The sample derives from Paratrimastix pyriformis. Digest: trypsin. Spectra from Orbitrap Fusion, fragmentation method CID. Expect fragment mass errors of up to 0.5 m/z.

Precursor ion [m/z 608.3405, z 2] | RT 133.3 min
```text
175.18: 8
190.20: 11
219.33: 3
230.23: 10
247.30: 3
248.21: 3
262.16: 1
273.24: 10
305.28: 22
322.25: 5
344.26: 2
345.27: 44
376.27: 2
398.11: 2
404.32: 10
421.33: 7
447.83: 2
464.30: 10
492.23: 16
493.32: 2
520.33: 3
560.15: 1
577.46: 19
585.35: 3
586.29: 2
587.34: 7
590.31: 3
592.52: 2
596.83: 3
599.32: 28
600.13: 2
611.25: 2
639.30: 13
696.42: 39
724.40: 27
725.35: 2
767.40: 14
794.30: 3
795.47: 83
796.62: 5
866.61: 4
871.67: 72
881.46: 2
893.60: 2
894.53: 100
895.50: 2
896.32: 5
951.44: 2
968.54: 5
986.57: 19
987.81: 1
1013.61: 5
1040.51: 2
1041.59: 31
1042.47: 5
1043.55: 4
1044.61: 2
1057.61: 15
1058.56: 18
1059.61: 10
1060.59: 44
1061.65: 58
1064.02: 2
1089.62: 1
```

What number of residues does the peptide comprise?
Its length is 8 residues.

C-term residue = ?
Residue: arginine (R).

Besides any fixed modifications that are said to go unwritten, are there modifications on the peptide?
Yes, the following: a TMT 6/10/11-plex tag on the N-terminus.

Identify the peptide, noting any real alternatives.
[+229.1629]-DFFGVVFR, high

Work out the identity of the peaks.
  175.18 y1
  305.28 y2-NH3
  322.25 y2
  345.27 b1
  404.32 y3-NH3
  421.33 y3
  464.30 a2
  492.23 b2
  493.32 b2 M+1
  520.33 y4
  577.46 y5
  599.32 parent-H2O^2+
  639.30 b3
  696.42 b4
  724.40 y6
  725.35 y6 M+1
  795.47 b5
  796.62 b5 M+1
  866.61 a6
  871.67 y7
  894.53 b6
  895.50 b6 M+1
  1013.61 a7
  1041.59 b7
  1042.47 b7 M+1

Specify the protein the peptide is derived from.
18S rRNA biogenesis protein (PAPYR_6717, A0ABQ8UEM5), residues 327 to 334.

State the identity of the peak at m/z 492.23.
m/z 492.23 is b2: the first 2 residues (DF), charge 1+.

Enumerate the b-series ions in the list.
b1, b2, b3, b4, b5, b6 and b7.